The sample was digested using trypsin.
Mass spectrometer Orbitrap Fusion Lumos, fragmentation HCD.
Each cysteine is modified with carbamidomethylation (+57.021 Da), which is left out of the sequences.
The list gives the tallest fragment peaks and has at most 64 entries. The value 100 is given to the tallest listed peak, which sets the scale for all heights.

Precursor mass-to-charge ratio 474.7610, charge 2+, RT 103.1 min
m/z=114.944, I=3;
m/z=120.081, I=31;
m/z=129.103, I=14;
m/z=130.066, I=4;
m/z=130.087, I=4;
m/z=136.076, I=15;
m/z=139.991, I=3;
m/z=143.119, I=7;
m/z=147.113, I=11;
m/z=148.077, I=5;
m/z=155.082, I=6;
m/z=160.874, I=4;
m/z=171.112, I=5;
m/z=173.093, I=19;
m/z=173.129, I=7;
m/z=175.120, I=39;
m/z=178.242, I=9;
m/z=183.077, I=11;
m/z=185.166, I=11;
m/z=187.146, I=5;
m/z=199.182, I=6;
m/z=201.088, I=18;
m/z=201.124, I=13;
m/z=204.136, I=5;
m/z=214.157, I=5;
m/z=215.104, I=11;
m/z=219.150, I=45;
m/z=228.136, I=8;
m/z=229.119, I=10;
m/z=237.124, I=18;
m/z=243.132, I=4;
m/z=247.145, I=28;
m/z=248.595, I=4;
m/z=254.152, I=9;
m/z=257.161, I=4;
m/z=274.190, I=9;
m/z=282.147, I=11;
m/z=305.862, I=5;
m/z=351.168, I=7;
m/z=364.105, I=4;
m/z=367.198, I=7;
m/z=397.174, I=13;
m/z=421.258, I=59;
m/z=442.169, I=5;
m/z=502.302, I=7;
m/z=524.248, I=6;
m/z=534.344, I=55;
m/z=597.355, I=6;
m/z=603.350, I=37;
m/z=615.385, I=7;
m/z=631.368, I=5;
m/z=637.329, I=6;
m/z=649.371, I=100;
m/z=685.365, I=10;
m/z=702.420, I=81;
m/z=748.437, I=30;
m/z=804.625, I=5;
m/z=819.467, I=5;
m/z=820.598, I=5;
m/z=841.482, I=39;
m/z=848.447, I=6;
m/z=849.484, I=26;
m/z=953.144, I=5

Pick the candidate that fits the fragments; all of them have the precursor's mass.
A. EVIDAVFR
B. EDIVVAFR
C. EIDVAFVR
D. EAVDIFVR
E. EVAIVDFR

D
Matched ions (b and y): 4 for A, 2 for B, 5 for C, 8 for D and 4 for E.

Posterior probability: 0.99
Marked peaks:
175.12 → y1
274.19 → y2
421.26 → y3
534.34 → y4
649.37 → y5
748.44 → y6
819.47 → y7
201.09 → b2
257.16 → y2-NH3
631.37 → y5-H2O
183.08 → b2-H2O
282.15 → b3-H2O
397.17 → b4-H2O
173.09 → a2
143.12 → int(AV-CO)
171.11 → int(AV)
201.12 → int(DI-CO)
215.10 → int(VD)
219.15 → int(FV-CO)
229.12 → int(DI)
247.15 → int(FV)
120.08 → Imm-F